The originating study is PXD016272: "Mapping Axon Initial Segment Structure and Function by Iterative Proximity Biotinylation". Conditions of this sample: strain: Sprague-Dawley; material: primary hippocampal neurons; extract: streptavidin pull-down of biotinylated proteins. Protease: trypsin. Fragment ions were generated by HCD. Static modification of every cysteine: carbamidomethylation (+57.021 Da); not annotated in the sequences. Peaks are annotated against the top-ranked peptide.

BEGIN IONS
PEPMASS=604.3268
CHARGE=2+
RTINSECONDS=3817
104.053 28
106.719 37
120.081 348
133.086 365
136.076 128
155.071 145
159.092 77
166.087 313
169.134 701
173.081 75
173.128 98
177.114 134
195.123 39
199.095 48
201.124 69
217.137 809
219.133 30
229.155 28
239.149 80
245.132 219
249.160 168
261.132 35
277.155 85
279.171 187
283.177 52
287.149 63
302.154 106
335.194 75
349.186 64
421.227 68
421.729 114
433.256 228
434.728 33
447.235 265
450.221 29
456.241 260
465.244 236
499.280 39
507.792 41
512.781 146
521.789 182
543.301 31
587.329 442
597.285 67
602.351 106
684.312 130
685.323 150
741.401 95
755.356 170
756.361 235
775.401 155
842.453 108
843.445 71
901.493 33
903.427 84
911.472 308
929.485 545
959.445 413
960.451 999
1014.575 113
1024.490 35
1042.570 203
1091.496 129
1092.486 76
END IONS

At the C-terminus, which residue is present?
Phenylalanine (F)

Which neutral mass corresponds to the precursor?
The calculation (m/z − 1.00728) × 2 returns 1206.639 Da.

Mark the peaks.
120.081 is imm F, 136.076 is imm Y, 166.087 is y1, 249.160 is a2, 277.155 is b2, 279.171 is y2, 421.729 is b7 2+, 433.256 is b3, 456.241 is b8-H2O 2+, 465.244 is b8 2+, 512.781 is b9-H2O 2+, 521.789 is b9 2+, 741.401 is b6, 775.401 is y7, 842.453 is b7, 901.493 is a8, 911.472 is b8-H2O, 929.485 is b8, 1014.575 is a9, 1042.570 is b9

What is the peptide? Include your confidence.
1. YLRPPNTSLF (0.99)

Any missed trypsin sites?
No, none.

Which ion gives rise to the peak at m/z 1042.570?
m/z 1042.570 is labelled b9, which refers to the first 9 residues (YLRPPNTSL), charge 1+.

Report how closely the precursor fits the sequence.
Calculation gives m/z 604.3271, hence an error of -0.5 ppm.

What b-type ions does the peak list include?
b2, b3, b6, b7, b8 and b9.